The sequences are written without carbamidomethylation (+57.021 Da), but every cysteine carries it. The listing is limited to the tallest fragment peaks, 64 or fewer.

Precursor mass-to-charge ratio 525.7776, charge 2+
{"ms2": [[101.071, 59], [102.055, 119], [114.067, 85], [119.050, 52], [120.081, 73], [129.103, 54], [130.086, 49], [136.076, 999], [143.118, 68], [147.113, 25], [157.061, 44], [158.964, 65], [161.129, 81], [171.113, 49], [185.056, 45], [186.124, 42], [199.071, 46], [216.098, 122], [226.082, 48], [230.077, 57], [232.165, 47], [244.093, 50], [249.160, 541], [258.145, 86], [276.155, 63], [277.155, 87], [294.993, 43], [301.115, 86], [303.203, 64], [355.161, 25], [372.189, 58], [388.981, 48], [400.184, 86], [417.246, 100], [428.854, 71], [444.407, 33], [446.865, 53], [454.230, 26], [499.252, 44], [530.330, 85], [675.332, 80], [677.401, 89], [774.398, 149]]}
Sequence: YIVADNVEK - 98%
Mods: none; Chemical formula: C47H75N11O16; Calculated mass: 1049.5393 Da; Matched intensity: 62%; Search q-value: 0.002; Protein's organism: Rattus norvegicus; Measured neutral mass: 1049.541 Da; Specificity: one end was not made by the enzyme; Stretches of unproven order: Y1-I2, A4-V7
Annotated peaks: 102.055 (immonium E), 129.103 (y1-H2O), 130.086 (y1-NH3), 136.076 (immonium Y), 143.118 (int. VA-CO), 147.113 (y1), 171.113 (int. VA), 230.077 (int. DN), 249.160 (a2), 258.145 (y2-H2O), 276.155 (y2), 277.155 (b2), 301.115 (int. ADN), 400.184 (int. VADN), 675.332 (y6), 774.398 (y7)

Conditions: This one is from Rattus norvegicus. Experimental condition: method: nanoLC-MS/MS, data-dependent acquisition, label-free. Protein digestion was performed with trypsin.